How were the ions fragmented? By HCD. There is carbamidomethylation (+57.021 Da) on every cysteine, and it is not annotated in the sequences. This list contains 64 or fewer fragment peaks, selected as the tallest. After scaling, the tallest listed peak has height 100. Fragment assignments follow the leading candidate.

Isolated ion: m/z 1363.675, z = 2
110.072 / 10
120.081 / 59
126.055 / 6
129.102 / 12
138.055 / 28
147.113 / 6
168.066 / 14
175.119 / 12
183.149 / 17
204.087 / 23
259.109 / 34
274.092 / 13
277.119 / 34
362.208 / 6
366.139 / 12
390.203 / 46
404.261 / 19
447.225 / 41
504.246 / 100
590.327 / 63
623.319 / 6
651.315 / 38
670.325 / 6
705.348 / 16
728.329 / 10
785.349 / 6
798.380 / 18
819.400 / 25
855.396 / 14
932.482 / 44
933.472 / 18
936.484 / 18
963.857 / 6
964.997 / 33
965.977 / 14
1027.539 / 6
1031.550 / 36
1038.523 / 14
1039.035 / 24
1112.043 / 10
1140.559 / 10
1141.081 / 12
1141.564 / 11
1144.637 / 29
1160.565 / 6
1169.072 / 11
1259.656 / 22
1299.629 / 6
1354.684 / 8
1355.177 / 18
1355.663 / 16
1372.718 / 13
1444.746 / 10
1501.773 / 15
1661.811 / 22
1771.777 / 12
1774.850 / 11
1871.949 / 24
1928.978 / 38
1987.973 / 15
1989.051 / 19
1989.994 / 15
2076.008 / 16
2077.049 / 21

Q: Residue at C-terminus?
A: Lysine [K].

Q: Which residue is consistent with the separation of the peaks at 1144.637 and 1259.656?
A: Here the gap is 115.019, a match for aspartate (D) with its residue mass of 115.027.

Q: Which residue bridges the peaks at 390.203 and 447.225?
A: The peaks are 57.022 apart, matching glycine (G) with residue mass 57.021.

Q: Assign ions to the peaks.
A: {"147.113": "y1 +K", "404.261": "y3 +TR", "590.327": "y5 +GE", "705.348": "y6 +D", "819.400": "y7 +N", "932.482": "y8 +L", "1031.550": "y9 +V", "1144.637": "y10 +I", "1259.656": "y11 +D", "1372.718": "y12 +I", "1501.773": "y13 +E", "1661.811": "y14 +C", "1871.949": "y16 +PI", "936.484": "y16^2", "1928.978": "y17 +G", "964.997": "y17^2", "2076.008": "y18 +F", "1038.523": "y18^2", "1112.043": "y19^2 +F", "1140.559": "y20^2 +G", "1169.072": "y21^2 +G", "277.119": "b2 +[+42.0106]-SF", "390.203": "b3 +L", "447.225": "b4 +G", "504.246": "b5 +G", "651.315": "b6 +F", "798.380": "b7 +F", "855.396": "b8 +G", "129.102": "y1-H2O", "1160.565": "y21-NH3^2", "259.109": "b2-H2O", "362.208": "a3", "623.319": "a6", "1354.684": "prec-H2O^2", "1355.177": "prec-NH3^2", "728.329": "int(PICEID)", "120.081": "imm. F"}

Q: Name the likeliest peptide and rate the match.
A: [+42.0106]-SFLGGFFGPICEIDIVLNDGETRK, 99%

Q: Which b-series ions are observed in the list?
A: b2, b3, b4, b5, b6, b7 and b8.